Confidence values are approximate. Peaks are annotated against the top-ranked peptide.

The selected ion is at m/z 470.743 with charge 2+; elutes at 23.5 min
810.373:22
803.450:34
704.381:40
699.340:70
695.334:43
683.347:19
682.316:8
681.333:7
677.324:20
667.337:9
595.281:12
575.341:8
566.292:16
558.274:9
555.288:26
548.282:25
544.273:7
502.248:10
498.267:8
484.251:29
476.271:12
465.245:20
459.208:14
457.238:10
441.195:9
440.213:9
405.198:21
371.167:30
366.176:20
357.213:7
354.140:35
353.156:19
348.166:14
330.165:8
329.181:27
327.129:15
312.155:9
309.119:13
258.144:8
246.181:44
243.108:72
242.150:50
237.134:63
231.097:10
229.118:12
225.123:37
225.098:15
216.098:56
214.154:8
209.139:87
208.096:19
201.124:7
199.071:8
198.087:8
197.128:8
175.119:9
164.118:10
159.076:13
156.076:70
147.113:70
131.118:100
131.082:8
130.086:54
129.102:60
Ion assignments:
156.08 y1 +H
243.11 y2 +S
371.17 y3 +Q
484.25 y4 +I
699.34 y6 +SQ
242.15 b2 +LQ
329.18 b3 +S
457.24 b4 +Q
225.10 y2-H2O
353.16 y3-H2O
354.14 y3-NH3
595.28 y5-NH3
681.33 y6-H2O
682.32 y6-NH3
810.37 y7-NH3
405.20 y7-H2O^2+
225.12 b2-NH3
312.16 b3-NH3
440.21 b4-NH3
214.15 a2
Proposed sequence: LQSQIQSH
Est. probability: 0.99
Chemical formula: C39H65N13O14
Theoretical neutral mass: 939.4774 Da
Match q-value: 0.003
Observed mass: 939.471 Da

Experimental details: Species sampled: Marchantia polymorpha. Proteins were cut into peptides with trypsin. Measured on Orbitrap Exploris 480 (HCD).